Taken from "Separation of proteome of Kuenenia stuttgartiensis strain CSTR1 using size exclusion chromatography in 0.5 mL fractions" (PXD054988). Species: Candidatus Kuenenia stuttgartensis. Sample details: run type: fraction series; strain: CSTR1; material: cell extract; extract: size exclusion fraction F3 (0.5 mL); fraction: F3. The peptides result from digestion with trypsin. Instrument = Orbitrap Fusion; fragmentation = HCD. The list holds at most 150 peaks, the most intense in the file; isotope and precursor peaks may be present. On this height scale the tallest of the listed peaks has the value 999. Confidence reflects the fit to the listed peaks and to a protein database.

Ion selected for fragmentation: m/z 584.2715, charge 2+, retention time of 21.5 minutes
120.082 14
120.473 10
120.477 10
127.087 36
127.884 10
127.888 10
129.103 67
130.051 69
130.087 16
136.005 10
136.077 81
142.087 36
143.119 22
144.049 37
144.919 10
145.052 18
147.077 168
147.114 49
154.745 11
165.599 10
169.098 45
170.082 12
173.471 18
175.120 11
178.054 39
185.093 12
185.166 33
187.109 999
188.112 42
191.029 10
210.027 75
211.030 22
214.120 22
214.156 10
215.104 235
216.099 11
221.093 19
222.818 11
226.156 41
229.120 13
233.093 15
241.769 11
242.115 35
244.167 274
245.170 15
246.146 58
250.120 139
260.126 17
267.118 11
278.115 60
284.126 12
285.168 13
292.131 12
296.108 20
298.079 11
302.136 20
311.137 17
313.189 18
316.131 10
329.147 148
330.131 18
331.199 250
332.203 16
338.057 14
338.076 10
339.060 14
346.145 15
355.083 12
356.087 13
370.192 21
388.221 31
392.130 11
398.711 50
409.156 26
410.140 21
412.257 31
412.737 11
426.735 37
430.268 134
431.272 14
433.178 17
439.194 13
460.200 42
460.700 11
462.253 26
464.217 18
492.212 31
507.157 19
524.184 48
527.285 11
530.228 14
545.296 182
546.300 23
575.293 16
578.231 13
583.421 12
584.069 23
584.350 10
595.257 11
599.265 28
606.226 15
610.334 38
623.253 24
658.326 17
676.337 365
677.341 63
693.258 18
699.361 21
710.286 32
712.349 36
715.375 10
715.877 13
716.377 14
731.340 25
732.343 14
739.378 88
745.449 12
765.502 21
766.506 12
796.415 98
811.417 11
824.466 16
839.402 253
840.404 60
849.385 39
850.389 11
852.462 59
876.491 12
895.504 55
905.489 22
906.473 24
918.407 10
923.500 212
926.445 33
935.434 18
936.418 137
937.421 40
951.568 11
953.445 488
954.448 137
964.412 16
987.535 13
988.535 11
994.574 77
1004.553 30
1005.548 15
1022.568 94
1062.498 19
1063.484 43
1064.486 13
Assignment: DVNYMDVSPK
Probability correct: 0.99
Mods: none
Formula: C50H78N12O18S
Theoretical neutral mass: 1166.5278 Da
Cleavages seen: 8 of 9
Protein's organism: Kuenenia stuttgartiensis
Measured neutral mass: 1166.528 Da
Order taken from the database: D1-V2
Peak identities: y1 at 147.114, y2 at 244.167, y3 at 331.199, y4 at 430.268, y5 at 545.296, y6 at 676.337, y7 at 839.402, y8 at 953.445, b2 at 215.104, b3 at 329.147, b4 at 492.212, b5 at 623.253, y1-H2O at 129.103, y1-NH3 at 130.087, y2-H2O at 226.156, y3-H2O at 313.189, y4-H2O at 412.257, y5-H2O at 527.285, y6-H2O at 658.326, y8-H2O at 935.434, y8-NH3 at 936.418, b3-H2O at 311.137, b5-NH3 at 606.226, a2 at 187.109, a4 at 464.217, a5 at 595.257, int. SP at 185.093, int. VN at 214.120, int. NY-CO at 250.120, int. NY at 278.115, int. DVS-H2O at 284.126, int. DVS at 302.136, int. MDV at 346.145, int. NYM at 409.156, int. YMD at 410.140, int. MDVS at 433.178, int. NYMD at 524.184, Imm-Y at 136.077, a2 M+1 at 188.112, y2 M+1 at 245.170, y3 M+1 at 332.203, y4 M+1 at 431.272, y5 M+1 at 546.300, y6 M+1 at 677.341, y7 M+1 at 840.404, y8-NH3 M+1 at 937.421, y8 M+1 at 954.448